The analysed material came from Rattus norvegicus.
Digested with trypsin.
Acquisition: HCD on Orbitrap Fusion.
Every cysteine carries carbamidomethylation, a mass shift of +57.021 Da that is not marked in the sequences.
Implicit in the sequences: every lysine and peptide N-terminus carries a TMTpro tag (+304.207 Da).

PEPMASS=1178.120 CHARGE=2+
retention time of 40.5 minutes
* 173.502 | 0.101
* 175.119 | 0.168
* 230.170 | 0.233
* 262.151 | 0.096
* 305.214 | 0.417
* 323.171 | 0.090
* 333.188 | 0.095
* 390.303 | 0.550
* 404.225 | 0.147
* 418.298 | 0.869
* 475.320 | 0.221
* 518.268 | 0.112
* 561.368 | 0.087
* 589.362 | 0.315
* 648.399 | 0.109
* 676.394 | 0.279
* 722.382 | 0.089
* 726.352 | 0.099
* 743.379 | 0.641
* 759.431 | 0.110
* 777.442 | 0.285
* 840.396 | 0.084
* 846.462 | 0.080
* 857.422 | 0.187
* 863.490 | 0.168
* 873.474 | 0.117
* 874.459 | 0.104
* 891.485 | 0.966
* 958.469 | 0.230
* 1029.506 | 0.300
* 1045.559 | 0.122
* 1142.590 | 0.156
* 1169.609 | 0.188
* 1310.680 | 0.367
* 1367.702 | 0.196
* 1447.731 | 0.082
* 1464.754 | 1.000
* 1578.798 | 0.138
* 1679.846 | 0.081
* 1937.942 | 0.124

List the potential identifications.
IGNSTNPGPALATNPQNAASR
ID confidence: high, 99%
Next best: none close

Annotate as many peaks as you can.
- 175.12: y1
- 262.15: y2
- 305.21: cleaved tag
- 323.17: internal PGPA
- 333.19: y3
- 390.30: a1
- 404.23: y4
- 418.30: b1
- 475.32: b2
- 518.27: y5
- 561.37: a3
- 589.36: b3
- 648.40: a4
- 676.39: b4
- 726.35: y7-NH3
- 743.38: y7
- 759.43: b5-H2O
- 777.44: b5
- 840.40: y8-NH3
- 857.42: y8
- 863.49: a6
- 873.47: b6-H2O
- 874.46: b6-NH3
- 891.49: b6
- 958.47: y9
- 1029.51: y10
- 1045.56: b8
- 1169.61: parent-NH3^2
- 1310.68: y13
- 1367.70: y14
- 1447.73: y15-NH3
- 1464.75: y15
- 1578.80: y16
- 1679.85: y17
- 1937.94: y20

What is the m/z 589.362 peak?
mz=589.362; ion=b3; description=the first 3 residues (IGN), charge 1+

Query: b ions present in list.
b1, b2, b3, b4, b5, b6 and b8.

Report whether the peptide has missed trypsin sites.
There are none.

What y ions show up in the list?
y1, y2, y3, y4, y5, y7, y8, y9, y10, y13, y14, y15, y16, y17 and y20.